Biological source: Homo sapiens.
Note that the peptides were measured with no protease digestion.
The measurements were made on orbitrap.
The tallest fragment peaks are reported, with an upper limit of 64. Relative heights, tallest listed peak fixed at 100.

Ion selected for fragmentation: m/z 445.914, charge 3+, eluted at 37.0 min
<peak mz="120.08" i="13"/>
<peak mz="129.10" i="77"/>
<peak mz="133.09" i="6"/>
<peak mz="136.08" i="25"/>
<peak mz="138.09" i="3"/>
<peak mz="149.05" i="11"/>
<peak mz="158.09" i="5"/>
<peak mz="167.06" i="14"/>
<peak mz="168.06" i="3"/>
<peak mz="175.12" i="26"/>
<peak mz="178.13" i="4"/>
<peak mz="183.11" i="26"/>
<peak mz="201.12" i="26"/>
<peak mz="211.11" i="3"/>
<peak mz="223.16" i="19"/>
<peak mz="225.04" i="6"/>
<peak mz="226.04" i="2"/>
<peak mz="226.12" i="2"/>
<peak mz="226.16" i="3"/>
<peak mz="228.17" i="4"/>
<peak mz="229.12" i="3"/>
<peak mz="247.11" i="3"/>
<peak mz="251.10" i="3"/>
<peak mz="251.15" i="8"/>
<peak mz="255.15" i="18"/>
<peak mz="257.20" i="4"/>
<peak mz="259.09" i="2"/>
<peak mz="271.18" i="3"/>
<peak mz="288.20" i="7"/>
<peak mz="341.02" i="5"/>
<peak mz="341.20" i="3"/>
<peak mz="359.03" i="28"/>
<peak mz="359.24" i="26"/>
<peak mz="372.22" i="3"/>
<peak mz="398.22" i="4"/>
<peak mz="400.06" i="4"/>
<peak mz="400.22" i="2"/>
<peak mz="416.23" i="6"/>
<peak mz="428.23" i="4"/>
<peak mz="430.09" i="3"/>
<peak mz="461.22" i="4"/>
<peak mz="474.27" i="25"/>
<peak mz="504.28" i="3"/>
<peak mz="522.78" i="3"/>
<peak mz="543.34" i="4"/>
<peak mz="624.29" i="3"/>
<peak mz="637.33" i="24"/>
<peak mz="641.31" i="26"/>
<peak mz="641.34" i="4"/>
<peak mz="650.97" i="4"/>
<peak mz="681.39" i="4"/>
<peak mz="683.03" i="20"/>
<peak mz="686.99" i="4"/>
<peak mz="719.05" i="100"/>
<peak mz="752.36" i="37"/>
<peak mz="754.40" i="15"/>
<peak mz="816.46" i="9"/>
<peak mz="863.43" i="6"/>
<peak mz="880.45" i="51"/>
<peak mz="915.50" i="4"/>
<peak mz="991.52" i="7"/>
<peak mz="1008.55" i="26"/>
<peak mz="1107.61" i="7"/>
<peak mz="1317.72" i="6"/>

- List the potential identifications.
  1) EVVKKDYDALR (confidence 0.99)

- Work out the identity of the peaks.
  136.08 imm Y
158.09 y1-NH3
175.12 y1
201.12 a2
211.11 b2-H2O
229.12 b2
271.18 y2-NH3
288.20 y2
341.20 b6-H2O^2+
359.24 y3
372.22 internal KKD
474.27 y4
637.33 y5
681.39 b6-H2O
752.36 y6
863.43 y7-NH3
880.45 y7
991.52 y8-NH3
1008.55 y8
1107.61 y9

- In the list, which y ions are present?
  y1, y2, y3, y4, y5, y6, y7, y8 and y9.

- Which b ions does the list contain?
  b2.

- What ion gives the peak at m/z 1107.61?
  You are looking at y9 at m/z 1107.61, which corresponds to the last 9 residues (VKKDYDALR), charge 1+.

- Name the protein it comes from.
  Disks large homolog 5 (DLG5, Q8TDM6), residues 311 to 321.